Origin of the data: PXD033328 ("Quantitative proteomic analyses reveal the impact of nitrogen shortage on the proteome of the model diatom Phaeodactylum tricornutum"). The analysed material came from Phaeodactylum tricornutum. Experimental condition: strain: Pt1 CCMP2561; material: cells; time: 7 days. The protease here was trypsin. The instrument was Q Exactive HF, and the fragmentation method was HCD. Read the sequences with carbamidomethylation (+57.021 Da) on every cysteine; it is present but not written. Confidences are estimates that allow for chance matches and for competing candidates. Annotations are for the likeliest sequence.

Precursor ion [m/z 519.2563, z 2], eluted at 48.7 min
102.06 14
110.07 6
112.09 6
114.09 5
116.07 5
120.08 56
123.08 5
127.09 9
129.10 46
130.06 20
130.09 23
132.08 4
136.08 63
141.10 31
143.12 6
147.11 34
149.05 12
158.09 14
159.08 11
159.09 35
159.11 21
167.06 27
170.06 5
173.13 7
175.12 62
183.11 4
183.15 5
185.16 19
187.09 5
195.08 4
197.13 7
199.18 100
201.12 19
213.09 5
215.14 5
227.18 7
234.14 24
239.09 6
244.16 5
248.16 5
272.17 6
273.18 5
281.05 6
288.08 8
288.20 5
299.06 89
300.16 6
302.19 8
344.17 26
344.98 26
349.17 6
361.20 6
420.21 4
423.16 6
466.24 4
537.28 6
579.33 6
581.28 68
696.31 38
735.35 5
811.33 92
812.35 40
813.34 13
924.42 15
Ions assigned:
immonium R-17	112.09
immonium Y	136.08
y(1)-17	158.09
immonium W	159.09
y(1)	175.12
a(2)	199.18
b(2)	227.18
DDG internal	288.08
y(2)-17	344.17
y(2)	361.20
y(4)	581.28
y(5)	696.31
y(6)	811.33
y(7)	924.42
Best match: LIDDGYWR
Posterior probability: 0.99
Lower-ranked matches: none
Elemental formula: C48H68N12O14
Precursor error: +0.2 ppm
Matched intensity: 43%
Backbone bonds with an ion: 6 of 7
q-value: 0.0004
Protein: Uncharacterized protein (PHATRDRAFT_49924, B7GCB8)
Location: 384-391
Taxon: Phaeodactylum tricornutum
Order taken from the database: G5-Y6